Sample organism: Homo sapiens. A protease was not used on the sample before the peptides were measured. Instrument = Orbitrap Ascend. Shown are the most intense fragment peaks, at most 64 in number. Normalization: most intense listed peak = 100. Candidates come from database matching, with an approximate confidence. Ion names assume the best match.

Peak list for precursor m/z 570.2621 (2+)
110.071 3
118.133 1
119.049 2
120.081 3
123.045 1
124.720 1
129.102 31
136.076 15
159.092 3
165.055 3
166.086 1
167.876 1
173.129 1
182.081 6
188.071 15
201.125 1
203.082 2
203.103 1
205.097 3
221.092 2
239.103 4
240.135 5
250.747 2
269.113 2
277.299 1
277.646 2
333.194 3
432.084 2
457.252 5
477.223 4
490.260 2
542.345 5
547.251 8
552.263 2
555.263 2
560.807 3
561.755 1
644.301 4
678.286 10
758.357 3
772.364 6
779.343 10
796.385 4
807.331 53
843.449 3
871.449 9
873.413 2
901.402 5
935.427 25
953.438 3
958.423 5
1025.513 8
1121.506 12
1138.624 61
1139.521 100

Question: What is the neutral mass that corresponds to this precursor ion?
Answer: With 1.00728 as the proton mass, (m/z − 1.00728) × 2 = 1138.510 Da.

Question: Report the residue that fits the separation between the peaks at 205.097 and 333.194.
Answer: That is a gap of 128.097, so it matches lysine (K) (residue mass 128.095).

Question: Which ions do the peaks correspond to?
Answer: 205.10 (y1 +W), 333.19 (y2 +K), 547.25 (b5), 678.29 (b6 +M), 807.33 (b7 +E), 935.43 (b8 +K), 561.76 (p-NH3²⁺), 1139.52 (p), 159.09 (immonium W)

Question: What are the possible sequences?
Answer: SSRSEMEKW
Confidence: 0.95